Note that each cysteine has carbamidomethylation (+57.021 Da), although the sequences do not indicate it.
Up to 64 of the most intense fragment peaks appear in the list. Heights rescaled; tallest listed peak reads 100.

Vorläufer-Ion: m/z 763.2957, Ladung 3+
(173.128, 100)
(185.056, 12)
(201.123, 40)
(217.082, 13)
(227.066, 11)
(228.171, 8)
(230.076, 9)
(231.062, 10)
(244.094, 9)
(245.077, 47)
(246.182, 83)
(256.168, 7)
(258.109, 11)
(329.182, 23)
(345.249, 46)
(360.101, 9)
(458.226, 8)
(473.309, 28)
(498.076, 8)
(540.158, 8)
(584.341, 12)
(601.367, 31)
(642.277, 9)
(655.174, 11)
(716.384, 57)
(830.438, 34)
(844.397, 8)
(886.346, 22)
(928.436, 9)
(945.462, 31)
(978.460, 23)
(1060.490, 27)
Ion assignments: 246.182 (y2), 345.249 (y3), 173.128 (y3²⁺), 473.309 (y4), 601.367 (y5), 830.438 (y7), 945.462 (y8), 1060.490 (y9), 201.123 (b2), 329.182 (b3), 458.226 (b4), 228.171 (y2-H2O), 584.341 (y5-NH3), 928.436 (y8-NH3), 642.277 (b6-H3PO4), 886.346 (b8-H3PO4), 217.082 (internal DE-CO), 227.066 (internal DE-H2O), 230.076 (internal DN), 231.062 (internal DD), 244.094 (internal DQ), 245.077 (internal DE), 258.109 (internal QE), 360.101 (internal DDE)
Best hit: SLQES(ph)DDEDEDDNDQQVVK
Probability: 0.99
Calculated mass: 2286.8649 Da; Precursor error: +0.2 ppm; Measured neutral mass: 2286.865 Da

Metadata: Origin (species): Caenorhabditis elegans. Recorded for this sample: material: whole animals, neuronal proteins labelled by TurboID; genotype: pkc-1(nj3) loss of function; pan-neuronal TurboID; time: young adult; extract: streptavidin-enriched proteins, phosphopeptides. Enzymatic digestion was performed using trypsin. Data were collected with HCD fragmentation on Q Exactive HF.